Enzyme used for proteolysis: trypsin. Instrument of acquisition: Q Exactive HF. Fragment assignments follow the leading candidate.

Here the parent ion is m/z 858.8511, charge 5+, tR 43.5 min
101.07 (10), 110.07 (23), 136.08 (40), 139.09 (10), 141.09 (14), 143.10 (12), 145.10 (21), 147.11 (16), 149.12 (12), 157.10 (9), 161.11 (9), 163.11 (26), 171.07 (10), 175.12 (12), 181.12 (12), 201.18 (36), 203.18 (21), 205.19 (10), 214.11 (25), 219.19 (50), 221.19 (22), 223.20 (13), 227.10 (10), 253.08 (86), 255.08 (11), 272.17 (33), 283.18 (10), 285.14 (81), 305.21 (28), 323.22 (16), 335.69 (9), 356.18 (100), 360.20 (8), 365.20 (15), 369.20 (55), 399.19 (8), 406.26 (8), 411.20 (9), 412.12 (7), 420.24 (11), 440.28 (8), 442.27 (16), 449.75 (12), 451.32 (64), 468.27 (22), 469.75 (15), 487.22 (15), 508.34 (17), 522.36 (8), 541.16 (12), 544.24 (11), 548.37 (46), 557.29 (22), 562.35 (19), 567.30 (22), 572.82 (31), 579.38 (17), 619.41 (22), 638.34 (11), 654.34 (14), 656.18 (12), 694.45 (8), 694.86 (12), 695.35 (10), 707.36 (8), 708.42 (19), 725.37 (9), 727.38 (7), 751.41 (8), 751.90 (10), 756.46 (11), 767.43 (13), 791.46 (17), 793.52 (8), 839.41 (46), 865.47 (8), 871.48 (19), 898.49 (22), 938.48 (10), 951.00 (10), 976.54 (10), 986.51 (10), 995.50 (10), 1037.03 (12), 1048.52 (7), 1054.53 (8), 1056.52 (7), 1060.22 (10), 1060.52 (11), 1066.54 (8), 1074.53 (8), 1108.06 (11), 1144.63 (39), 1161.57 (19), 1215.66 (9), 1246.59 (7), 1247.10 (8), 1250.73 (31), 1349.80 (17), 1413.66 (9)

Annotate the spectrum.
immonium Q (101.07); immonium H (110.07); immonium Y (136.08); b3(2+) (335.69); b1 (442.27); b5(2+) (449.75); y1 (451.32); y2-NH3 (562.35); y2 (579.38); b10(2+) (694.86); y3 (708.42); b11(2+) (751.41); b13(2+) (865.47); y4 (871.48); b5 (898.49); b15(2+) (951.00); b16(2+) (986.51); b23(3+) (1060.22); b18(2+) (1108.06)

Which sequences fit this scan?
(+304.21)-HIDIDPANAHILDGNAQDLEK(+304.21)EC(+57.02)QLYEQK(+304.21) - 99%

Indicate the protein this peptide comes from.
Glucosamine-6-phosphate isomerase (C7M84_002318, A0A423TR93), residues 26 to 54.